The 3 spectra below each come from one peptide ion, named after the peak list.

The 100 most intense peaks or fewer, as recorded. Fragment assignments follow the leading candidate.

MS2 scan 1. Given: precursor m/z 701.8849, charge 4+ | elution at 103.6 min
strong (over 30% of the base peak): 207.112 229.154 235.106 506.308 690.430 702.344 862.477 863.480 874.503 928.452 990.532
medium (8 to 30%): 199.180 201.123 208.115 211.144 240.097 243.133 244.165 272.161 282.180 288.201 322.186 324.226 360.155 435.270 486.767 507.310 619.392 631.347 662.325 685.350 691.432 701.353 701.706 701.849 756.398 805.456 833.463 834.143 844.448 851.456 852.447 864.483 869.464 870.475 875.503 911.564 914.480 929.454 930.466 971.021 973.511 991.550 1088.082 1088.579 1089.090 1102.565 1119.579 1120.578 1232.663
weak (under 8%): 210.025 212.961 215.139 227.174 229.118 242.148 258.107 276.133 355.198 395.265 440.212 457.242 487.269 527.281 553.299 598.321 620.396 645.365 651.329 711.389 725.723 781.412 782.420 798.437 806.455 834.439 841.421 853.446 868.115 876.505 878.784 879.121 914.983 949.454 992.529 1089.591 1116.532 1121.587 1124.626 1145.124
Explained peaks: 272.161 is internal-SAL; 322.186 is y2; 435.270 is y3; 486.767 is y9-18^2; 487.269 is y9-18^2 M+1; 506.308 is y4; 507.310 is y4 M+1; 619.392 is y5; 620.396 is y5 M+1; 690.430 is y6; 691.432 is y6 M+1; 805.456 is y7; 806.455 is y7 M+1; 862.477 is y8; 863.480 is y8 M+1; 864.483 is y8 M+2; 973.511 is y9-17; 990.532 is y9; 1119.579 is y10; 1120.578 is y10 M+1; 1121.587 is y10 M+2; 1232.663 is y11
Best candidate: NKVNTFSALANIDLALEQGDALALFR
How sure: probable
Calculated monoisotopic mass: 2803.4868 Da | Organism: Homo sapiens | Neutral mass: 2803.510 Da | Residues whose order the peaks leave open: N1-A15, F25-R26

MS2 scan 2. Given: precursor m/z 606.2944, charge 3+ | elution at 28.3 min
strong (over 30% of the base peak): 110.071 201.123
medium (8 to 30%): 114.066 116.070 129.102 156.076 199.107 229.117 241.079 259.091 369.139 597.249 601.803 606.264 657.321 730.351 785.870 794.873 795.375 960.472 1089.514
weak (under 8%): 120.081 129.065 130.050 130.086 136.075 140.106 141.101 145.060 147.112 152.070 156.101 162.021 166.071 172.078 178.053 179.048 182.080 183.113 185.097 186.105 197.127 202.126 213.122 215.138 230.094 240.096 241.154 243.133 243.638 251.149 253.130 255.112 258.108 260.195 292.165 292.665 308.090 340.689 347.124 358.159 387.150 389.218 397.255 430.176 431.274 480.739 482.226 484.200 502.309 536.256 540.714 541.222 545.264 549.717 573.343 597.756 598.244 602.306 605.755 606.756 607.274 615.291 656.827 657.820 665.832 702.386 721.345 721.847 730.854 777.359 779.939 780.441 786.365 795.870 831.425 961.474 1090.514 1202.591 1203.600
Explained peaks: 129.102 is y1-18; 130.086 is y1-17; 147.112 is y1; 201.123 is a2; 202.126 is a2 M+1; 215.138 is internal-LE-28; 229.117 is b2; 240.096 is internal-EQ-18; 241.079 is internal-EE-18; 243.133 is internal-LE; 258.108 is internal-EQ; 259.091 is internal-EE; 358.159 is b3; 369.139 is internal-EEQ-18; 387.150 is internal-EEQ; 431.274 is y3; 480.739 is y8^2; 502.309 is y4; 536.256 is y9-18^2; 545.264 is y9^2; 573.343 is y5; 597.249 is b5-18; 601.803 is y10^2; 602.306 is y10^2 M+1; 656.827 is y11-18^2; 657.321 is y11-17^2; 657.820 is y11-17^2 M+1; 665.832 is y11^2; 702.386 is y6; 721.345 is y12-18^2; 721.847 is y12-18^2 M+1; 730.351 is y12^2; 730.854 is y12^2 M+1; 785.870 is y13-18^2; 786.365 is y13-18^2 M+1; 794.873 is y13^2; 795.375 is y13^2 M+1; 831.425 is y7; 960.472 is y8; 961.474 is y8 M+1; 1089.514 is y9; 1090.514 is y9 M+1; 1202.591 is y10; 1203.600 is y10 M+1
Best candidate: DLEEQLEEEEAARQK
How sure: confident
Calculated monoisotopic mass: 1815.8487 Da | Organism: Homo sapiens | Neutral mass: 1815.861 Da | Residues whose order the peaks leave open: D1-L2, R13-Q14

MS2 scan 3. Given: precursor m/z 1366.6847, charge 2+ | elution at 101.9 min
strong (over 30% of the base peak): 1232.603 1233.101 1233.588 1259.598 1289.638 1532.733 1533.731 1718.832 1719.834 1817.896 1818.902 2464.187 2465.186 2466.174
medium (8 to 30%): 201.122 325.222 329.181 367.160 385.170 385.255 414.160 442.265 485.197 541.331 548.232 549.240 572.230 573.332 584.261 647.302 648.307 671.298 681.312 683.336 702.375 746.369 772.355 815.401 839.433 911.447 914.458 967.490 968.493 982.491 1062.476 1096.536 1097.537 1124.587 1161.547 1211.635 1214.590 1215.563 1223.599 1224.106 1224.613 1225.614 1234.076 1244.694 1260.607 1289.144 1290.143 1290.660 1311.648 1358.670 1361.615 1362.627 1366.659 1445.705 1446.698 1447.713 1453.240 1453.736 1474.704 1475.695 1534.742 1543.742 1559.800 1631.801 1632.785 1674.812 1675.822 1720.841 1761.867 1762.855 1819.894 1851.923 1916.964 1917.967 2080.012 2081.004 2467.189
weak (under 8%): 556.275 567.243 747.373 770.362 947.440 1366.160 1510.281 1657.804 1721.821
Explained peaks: 385.170 is internal-PGTE; 385.255 is y3; 548.232 is internal-PGTEY; 549.240 is internal-PGTEY M+1; 573.332 is y5; 647.302 is internal-PGTEYV; 648.307 is internal-PGTEYV M+1; 702.375 is y6; 839.433 is y7; 967.490 is y8; 968.493 is y8 M+1; 1096.536 is y9; 1097.537 is y9 M+1; 1214.590 is b22-17^2; 1223.599 is y22-18^2; 1224.106 is y22-18^2 M+1; 1224.613 is y22-18^2 M+2; 1232.603 is y22^2; 1233.101 is y22^2 M+1; 1259.598 is y10; 1260.607 is y10 M+1; 1289.144 is y23^2; 1289.638 is y23^2 M+1; 1290.143 is y23^2 M+2; 1358.670 is y11; 1445.705 is y12; 1446.698 is y12 M+1; 1447.713 is y12 M+2; 1532.733 is y13; 1533.731 is y13 M+1; 1534.742 is y13 M+2; 1631.801 is y14; 1718.832 is y15; 1719.834 is y15 M+1; 1720.841 is y15 M+2; 1817.896 is y16; 1818.902 is y16 M+1; 1819.894 is y16 M+2; 1916.964 is y17; 1917.967 is y17 M+1; 2080.012 is y18; 2081.004 is y18 M+1; 2464.187 is y22; 2465.186 is y22 M+1; 2466.174 is y22 M+2; 2467.189 is y22 M+3
Best candidate: (+42.01)-LLPGTEYVVSVSSVYEQHESTPLR
How sure: confident
Calculated monoisotopic mass: 2731.3705 Da | Organism: Homo sapiens | Neutral mass: 2731.355 Da | Residues whose order the peaks leave open: P3-E6, S20-T21, P22-R24

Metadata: Organism: Homo sapiens. The peptide ions were fragmented by HCD.